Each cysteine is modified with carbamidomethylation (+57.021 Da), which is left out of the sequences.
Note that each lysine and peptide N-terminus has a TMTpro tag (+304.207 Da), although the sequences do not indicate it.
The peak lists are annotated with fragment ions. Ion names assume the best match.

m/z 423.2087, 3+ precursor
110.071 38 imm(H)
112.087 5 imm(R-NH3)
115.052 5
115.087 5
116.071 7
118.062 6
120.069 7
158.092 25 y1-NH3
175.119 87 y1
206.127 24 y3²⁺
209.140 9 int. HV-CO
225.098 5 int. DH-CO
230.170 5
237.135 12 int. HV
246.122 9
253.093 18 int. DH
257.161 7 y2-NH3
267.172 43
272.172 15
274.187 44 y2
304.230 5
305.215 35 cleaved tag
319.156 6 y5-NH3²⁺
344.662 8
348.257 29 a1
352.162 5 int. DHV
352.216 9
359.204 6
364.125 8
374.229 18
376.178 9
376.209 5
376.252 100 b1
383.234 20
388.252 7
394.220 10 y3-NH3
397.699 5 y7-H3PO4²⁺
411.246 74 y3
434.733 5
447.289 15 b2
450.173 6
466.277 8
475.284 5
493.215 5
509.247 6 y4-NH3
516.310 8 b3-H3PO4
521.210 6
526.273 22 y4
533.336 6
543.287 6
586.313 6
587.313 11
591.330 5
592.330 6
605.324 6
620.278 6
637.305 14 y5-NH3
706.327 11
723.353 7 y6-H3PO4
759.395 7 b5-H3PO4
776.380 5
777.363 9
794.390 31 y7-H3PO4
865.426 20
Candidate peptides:
* AAS(ph)QDHVR (0.99)
Intensity explained: 66%; Bond coverage: 6 of 7; Organism: Homo sapiens; Stretches of unproven order: S3-Q4

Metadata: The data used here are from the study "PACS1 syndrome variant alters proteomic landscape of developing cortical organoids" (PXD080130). Sample: Homo sapiens. The protein sample was treated with trypsin for digestion. MS2 spectra: HCD, acquired on Orbitrap Fusion Lumos.